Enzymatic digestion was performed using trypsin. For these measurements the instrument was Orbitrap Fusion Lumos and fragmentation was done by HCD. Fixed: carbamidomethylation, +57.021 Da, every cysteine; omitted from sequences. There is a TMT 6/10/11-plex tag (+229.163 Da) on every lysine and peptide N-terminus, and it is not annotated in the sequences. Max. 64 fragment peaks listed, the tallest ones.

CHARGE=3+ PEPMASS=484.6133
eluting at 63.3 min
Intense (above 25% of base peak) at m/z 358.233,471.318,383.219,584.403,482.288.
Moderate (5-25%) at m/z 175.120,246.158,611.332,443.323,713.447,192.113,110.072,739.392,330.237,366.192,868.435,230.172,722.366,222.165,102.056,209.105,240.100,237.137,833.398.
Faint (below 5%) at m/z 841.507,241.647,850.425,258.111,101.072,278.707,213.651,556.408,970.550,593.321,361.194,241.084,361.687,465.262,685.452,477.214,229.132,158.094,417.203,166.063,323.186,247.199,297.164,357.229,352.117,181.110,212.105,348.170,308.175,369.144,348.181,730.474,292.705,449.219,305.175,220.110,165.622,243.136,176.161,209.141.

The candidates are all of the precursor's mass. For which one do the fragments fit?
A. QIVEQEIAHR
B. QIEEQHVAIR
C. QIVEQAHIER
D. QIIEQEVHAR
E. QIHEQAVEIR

D, that is, QIIEQEVHAR. Matching the b and y ions to the spectrum gives 5 for A, 3 for B, 3 for C, 15 for D and 3 for E.

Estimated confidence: 99%
Fragment ions: 175.120 (y1) | 246.158 (y2) | 383.219 (y3) | 192.113 (y3^2+) | 482.288 (y4) | 241.647 (y4^2+) | 611.332 (y5) | 739.392 (y6) | 868.435 (y7) | 358.233 (b1) | 471.318 (b2) | 584.403 (b3) | 713.447 (b4) | 841.507 (b5) | 970.550 (b6) | 158.094 (y1-NH3) | 229.132 (y2-NH3) | 366.192 (y3-NH3) | 465.262 (y4-NH3) | 593.321 (y5-H2O) | 297.164 (y5-H2O^2+) | 722.366 (y6-NH3) | 361.194 (y6-H2O^2+) | 361.687 (y6-NH3^2+) | 850.425 (y7-H2O) | 330.237 (a1) | 443.323 (a2) | 556.408 (a3) | 685.452 (a4) | 181.110 (HA-CO internal) | 209.105 (HA internal) | 209.141 (VH-CO internal) | 237.137 (VH internal) | 240.100 (EQ-H2O internal) | 243.136 (IE internal) | 258.111 (EQ internal) | 308.175 (VHA internal) | 101.072 (Q immonium) | 102.056 (E immonium) | 110.072 (H immonium) | 230.172 (intact tag)